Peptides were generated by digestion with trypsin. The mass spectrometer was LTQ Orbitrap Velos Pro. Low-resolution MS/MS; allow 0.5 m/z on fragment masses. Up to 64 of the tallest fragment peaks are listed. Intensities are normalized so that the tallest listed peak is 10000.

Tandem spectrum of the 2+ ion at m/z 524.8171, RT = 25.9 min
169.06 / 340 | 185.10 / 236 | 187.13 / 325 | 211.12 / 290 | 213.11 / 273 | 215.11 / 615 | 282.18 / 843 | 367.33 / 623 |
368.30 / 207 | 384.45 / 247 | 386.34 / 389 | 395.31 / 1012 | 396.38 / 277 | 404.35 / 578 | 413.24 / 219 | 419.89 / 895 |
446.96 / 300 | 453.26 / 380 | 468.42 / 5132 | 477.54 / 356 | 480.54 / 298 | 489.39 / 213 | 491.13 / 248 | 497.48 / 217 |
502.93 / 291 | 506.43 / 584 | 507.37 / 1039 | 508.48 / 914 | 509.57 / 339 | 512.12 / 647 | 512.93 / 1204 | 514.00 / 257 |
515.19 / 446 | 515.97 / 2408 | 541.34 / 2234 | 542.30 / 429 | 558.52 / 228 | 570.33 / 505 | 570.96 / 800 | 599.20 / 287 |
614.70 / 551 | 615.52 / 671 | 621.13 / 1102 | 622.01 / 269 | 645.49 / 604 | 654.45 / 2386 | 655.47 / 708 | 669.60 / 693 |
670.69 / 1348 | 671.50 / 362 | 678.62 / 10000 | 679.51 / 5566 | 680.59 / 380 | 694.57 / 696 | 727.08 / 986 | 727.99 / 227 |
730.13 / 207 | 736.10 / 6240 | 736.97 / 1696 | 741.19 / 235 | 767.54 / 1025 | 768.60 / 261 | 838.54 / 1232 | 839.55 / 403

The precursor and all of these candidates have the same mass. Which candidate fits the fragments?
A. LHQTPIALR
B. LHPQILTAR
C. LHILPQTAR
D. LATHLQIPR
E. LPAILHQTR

E fits best. The number of matched b and y ions is 3 for A, 1 for B, 2 for C, 3 for D and 13 for E.

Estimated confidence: 99%
Ions assigned:
- 211.12: b2
- 282.18: b3
- 367.33: a4
- 386.34: y3-H2O
- 395.31: b4
- 396.38: b4 isotope
- 404.35: y3
- 419.89: y7++
- 468.42: y8++
- 515.97: precursor-H2O++
- 541.34: y4
- 542.30: y4 isotope
- 645.49: b6
- 654.45: y5
- 655.47: y5 isotope
- 767.54: y6
- 768.60: y6 isotope
- 838.54: y7
- 839.55: y7 isotope